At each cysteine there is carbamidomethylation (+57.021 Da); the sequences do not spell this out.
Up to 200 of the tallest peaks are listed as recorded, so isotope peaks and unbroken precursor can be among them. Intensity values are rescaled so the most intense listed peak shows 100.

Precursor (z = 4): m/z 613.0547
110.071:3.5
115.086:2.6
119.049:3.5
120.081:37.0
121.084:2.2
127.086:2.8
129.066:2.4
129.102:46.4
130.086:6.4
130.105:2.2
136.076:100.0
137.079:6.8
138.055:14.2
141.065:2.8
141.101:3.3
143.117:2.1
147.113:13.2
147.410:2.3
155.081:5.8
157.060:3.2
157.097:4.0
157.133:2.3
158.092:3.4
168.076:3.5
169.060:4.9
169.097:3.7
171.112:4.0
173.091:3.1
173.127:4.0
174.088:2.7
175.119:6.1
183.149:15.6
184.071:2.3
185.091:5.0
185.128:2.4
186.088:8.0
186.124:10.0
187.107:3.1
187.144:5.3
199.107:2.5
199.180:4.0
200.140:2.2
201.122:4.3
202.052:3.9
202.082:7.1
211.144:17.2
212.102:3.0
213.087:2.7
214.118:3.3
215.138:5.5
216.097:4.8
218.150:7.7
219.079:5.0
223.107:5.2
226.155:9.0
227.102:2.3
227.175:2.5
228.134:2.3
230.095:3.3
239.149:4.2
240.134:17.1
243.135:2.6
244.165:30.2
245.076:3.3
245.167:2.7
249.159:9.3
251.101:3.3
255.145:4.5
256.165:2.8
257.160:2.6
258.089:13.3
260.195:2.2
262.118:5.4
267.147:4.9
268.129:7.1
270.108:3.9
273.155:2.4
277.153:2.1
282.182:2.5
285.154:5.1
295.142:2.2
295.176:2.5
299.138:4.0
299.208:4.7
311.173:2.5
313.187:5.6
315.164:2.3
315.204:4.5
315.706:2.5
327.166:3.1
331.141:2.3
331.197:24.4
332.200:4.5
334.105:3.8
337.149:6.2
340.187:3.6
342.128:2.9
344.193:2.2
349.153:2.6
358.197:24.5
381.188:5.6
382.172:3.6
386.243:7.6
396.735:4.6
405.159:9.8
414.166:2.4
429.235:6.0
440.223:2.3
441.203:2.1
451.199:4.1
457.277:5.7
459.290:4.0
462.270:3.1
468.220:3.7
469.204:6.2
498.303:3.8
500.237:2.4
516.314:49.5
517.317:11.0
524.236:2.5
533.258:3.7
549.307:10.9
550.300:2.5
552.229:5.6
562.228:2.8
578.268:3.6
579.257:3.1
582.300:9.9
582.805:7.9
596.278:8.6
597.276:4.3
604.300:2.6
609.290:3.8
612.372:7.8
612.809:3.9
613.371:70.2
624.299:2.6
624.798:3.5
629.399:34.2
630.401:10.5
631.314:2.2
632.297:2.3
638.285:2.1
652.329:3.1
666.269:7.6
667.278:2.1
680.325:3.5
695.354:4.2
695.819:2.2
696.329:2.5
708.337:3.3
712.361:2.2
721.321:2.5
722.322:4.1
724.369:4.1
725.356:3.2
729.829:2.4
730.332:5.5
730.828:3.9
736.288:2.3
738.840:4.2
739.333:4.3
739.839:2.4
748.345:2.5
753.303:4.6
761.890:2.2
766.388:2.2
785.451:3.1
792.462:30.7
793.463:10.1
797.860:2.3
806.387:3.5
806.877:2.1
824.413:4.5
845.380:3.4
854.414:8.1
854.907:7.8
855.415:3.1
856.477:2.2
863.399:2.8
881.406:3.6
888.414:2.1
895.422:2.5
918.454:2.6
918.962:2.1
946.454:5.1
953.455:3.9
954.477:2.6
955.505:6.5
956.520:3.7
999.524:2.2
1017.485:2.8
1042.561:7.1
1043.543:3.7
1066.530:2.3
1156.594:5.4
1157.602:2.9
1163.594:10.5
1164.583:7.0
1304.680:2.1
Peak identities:
| m/z | ion |
|---|---|
| 147.113 | y1 +K |
| 244.165 | y2 +P |
| 331.197 | y3 +S |
| 459.290 | y4 +K |
| 516.314 | y5 +G |
| 629.399 | y6 +I |
| 315.204 | y6²⁺ |
| 792.462 | y7 +Y |
| 396.735 | y7²⁺ |
| 1042.561 | y9 +SY |
| 1156.594 | y10 +N |
| 854.414 | y14²⁺ |
| 918.454 | y15²⁺ +K |
| 186.088 | b2 +QG |
| 285.154 | b3 +V |
| 500.237 | b9²⁺ |
| 129.102 | y1-H2O |
| 130.086 | y1-NH3 |
| 226.155 | y2-H2O |
| 313.187 | y3-H2O |
| 157.097 | y3-H2O²⁺ |
| 498.303 | y5-H2O |
| 1017.485 | y17-NH3²⁺ |
| 168.076 | b2-H2O |
| 169.060 | b2-NH3 |
| 267.147 | b3-H2O |
| 268.129 | b3-NH3 |
| 381.188 | b4-H2O |
| 382.172 | b4-NH3 |
| 468.220 | b5-H2O |
| 469.204 | b5-NH3 |
| 596.278 | b6-H2O |
| 724.369 | b7-H2O |
| 725.356 | b7-NH3 |
| 695.819 | b12-NH3²⁺ |
| 738.840 | b13-H2O²⁺ |
| 739.333 | b13-NH3²⁺ |
| 158.092 | a2 |
| 257.160 | a3 |
| 143.117 | int(IG-CO) |
| 171.112 | int(IG) |
| 174.088 | int(NS-CO) |
| 184.071 | int(NS-H2O) |
| 185.091 | int(SP) |
| 186.124 | int(GK) |
| 202.082 | int(NS) |
| 214.118 | int(VN) |
| 216.097 | int(SQ) |
| 223.107 | int(SY-CO) |
| 230.095 | int(PC-CO) |
| 249.159 | int(YI-CO) |
| 251.101 | int(SY) |
| 255.145 | int(GKS-H2O) |
| 258.089 | int(PC) |
| 262.118 | int(FN) |
| 273.155 | int(GKS) |
| 277.153 | int(YI) |
| 295.142 | int(FF) |
| 299.208 | int(IGK) |
| 331.141 | int(FNS-H2O) |
| 344.193 | int(SQK) |
| 349.153 | int(FNS) |
| 386.243 | int(IGKS) |
| 405.159 | int(PCF) |
| 414.166 | int(SYY) |
| 462.270 | int(YIGK) |
| 533.258 | int(KPCF) |
| 552.229 | int(PCFF) |
| 666.269 | int(PCFFN) |
| 753.303 | int(PCFFNS) |
| 120.081 | imm. F |
| 136.076 | imm. Y |
| 121.084 | imm. F isotope |
| 130.105 | y1-H2O isotope |
| 137.079 | imm. Y isotope |
| 245.167 | y2 isotope |
| 315.706 | y6²⁺ isotope |
| 332.200 | y3 isotope |
| 517.317 | y5 isotope |
| 597.276 | b6-H2O isotope |
| 630.401 | y6 isotope |
| 667.278 | int(PCFFN) isotope |
| 739.839 | b13-NH3²⁺ isotope |
| 793.463 | y7 isotope |
| 918.962 | y15²⁺ isotope |
| 1157.602 | y10 isotope |
Interpretation: QGVNSQKPCFFNSYYIGKSPK
Confidence: confident, 99%
Competing matches: none
PTMs: only the fixed ones | Molecular formula: C111H165N29O32S | Calculated mass: 2448.1896 Da | Share of listed intensity explained: 57% | Bond coverage: 14 of 20 | Neutral mass: 2448.190 Da

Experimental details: Sample conditions: run type: standard. Peptides were fragmented with HCD. Sample: chemically synthesised peptides.